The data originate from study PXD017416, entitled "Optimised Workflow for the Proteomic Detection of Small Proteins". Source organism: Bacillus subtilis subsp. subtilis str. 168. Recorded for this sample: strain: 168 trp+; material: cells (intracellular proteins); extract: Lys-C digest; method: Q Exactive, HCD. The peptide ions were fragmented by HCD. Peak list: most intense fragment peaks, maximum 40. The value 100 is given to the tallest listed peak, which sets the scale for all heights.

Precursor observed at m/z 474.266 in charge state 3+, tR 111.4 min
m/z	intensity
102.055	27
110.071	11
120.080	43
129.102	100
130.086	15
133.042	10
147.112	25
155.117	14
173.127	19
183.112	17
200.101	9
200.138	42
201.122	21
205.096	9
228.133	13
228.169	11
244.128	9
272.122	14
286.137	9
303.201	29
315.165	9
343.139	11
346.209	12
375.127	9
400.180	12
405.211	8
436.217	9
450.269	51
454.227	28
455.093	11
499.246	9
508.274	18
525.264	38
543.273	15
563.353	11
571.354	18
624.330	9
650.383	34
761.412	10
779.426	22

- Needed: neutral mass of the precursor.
  Taking the proton mass 1.00728 off the m/z and then multiplying by 3 gives 1419.776 Da.

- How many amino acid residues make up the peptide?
  Residue count: 13.

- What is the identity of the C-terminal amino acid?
  K, lysine.

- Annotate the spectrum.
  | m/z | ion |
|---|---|
| 102.06 | a1 |
| 120.08 | imm F |
| 129.10 | y1-H2O |
| 130.09 | y1-NH3 |
| 147.11 | y1 |
| 201.12 | a2 |
| 205.10 | int(FG) |
| 228.17 | y2-H2O |
| 244.13 | int(KD) |
| 286.14 | int(DAV) |
| 303.20 | y3 |
| 315.17 | int(KDA) |
| 405.21 | int(SIFG) |
| 450.27 | y4 |
| 454.23 | b4-H2O |
| 525.26 | b5-H2O |
| 543.27 | b5 |
| 563.35 | y5 |
| 624.33 | b6-H2O |
| 650.38 | y6 |
| 761.41 | y7-H2O |
| 779.43 | y7 |

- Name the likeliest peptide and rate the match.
  EVKDAVESIFGVK
Assignment confidence: probable

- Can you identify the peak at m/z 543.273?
  That peak, m/z 543.273, is b5: the first 5 residues (EVKDA), charge 1+.

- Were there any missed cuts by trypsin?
  1, namely after K3.

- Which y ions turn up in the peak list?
  y1, y3, y4, y5, y6 and y7.

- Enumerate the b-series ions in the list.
  b5.